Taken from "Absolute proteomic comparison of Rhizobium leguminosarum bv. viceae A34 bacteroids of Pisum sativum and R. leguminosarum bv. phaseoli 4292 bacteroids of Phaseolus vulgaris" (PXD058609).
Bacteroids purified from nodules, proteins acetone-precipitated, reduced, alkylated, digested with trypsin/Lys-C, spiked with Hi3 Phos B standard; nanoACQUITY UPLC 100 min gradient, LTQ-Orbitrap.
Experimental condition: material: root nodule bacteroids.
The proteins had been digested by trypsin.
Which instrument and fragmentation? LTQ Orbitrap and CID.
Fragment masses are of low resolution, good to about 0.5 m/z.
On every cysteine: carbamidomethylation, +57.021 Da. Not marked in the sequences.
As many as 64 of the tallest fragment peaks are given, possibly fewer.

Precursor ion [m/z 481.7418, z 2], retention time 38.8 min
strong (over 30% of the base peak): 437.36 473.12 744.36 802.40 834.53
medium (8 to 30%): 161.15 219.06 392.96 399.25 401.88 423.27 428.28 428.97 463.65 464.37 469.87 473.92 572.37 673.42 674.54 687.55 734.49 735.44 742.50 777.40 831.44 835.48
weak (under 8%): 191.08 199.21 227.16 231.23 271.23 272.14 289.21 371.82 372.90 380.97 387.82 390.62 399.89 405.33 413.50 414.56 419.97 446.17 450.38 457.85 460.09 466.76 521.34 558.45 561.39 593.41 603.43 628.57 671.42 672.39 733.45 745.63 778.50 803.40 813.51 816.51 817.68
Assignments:
* 161.15 = y2 +AA
* 289.21 = y3 +Q
* 558.45 = y5 +RL
* 673.42 = y6 +D
* 744.36 = y7 +A
* 831.44 = y8 +S
* 219.06 = b2 +MS
* 561.39 = b5 +ADR
* 802.40 = b7 +LQ
* 401.88 = b7^2+
* 437.36 = b8^2+ +A
* 813.51 = y8-H2O
* 191.08 = a2
* 473.12 = p-H2O^2+
* 803.40 = b7 M+1
Peptide call: MSADRLQAA
Estimated probability: 99%
Chemical formula: C38H67N13O14S
Matched intensity: 50%
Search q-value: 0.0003
Species: Rhizobium leguminosarum
Precursor neutral mass: 961.469 Da